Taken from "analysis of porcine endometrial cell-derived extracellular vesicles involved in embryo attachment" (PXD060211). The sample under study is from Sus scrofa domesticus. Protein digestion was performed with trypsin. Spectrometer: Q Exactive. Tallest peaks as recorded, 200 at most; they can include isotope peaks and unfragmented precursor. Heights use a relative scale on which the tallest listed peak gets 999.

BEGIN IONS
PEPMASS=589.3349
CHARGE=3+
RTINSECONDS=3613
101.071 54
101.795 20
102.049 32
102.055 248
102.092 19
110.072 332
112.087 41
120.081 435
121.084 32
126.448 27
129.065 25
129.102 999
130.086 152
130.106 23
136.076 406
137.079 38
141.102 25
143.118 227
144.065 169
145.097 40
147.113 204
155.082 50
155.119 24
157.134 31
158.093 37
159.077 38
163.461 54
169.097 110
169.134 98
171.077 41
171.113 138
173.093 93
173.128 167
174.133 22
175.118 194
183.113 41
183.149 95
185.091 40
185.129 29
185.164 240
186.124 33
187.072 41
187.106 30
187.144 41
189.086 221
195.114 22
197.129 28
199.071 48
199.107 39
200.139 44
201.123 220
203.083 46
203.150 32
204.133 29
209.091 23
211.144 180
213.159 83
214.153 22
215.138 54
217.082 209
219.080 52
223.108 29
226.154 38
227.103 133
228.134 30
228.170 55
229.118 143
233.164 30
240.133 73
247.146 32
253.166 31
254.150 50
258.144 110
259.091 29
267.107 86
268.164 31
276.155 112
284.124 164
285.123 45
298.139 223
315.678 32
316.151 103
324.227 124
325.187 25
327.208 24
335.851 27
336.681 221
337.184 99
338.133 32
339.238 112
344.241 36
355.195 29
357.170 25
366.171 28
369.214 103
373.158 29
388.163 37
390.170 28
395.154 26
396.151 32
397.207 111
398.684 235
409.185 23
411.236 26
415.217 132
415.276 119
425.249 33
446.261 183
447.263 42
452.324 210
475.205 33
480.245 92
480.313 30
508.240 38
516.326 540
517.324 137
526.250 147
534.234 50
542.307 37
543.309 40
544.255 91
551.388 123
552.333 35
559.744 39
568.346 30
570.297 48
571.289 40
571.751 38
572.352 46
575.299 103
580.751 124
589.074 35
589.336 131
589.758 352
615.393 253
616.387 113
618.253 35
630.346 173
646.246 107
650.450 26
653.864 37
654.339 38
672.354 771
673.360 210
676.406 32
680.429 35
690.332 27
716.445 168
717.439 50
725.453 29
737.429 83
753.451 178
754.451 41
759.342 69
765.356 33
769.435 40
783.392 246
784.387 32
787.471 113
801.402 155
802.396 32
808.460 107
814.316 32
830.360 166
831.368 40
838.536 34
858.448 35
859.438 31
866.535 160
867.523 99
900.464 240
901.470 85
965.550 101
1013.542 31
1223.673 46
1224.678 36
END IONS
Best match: DTVVKPLIVEPEGIEK
Confidence: almost certain, 99%
Competing matches: none close
Elemental formula: C80H136N18O26
Theoretical neutral mass: 1764.9873 Da
Bonds covered: 12 of 15
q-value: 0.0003
Stretches of unproven order: D1-T2, P6-L7, G13-I14
Interpreted peaks:
* 147.113 = y1
* 276.155 = y2
* 446.261 = y4
* 575.299 = y5
* 672.354 = y6
* 336.681 = y6++
* 801.402 = y7
* 900.464 = y8
* 1013.542 = y9
* 1223.673 = y11
* 217.082 = b2
* 316.151 = b3
* 415.217 = b4
* 543.309 = b5
* 753.451 = b7
* 866.535 = b8
* 129.102 = y1-H2O
* 130.086 = y1-NH3
* 258.144 = y2-H2O
* 654.339 = y6-H2O
* 783.392 = y7-H2O
* 199.071 = b2-H2O
* 298.139 = b3-H2O
* 397.207 = b4-H2O
* 189.086 = a2
* 725.453 = a7
* 838.536 = a8
* 589.336 = precursor+++
* 284.124 = int PEG
* 324.227 = int PLI
* 339.238 = int KPL
* 452.324 = int KPLI
* 526.250 = int PEGIE
* 102.055 = E immonium
* 130.106 = y1-H2O isotope
* 337.184 = y6++ isotope
* 447.263 = y4 isotope
* 673.360 = y6 isotope
* 754.451 = b7 isotope
* 901.470 = y8 isotope
* 1224.678 = y11 isotope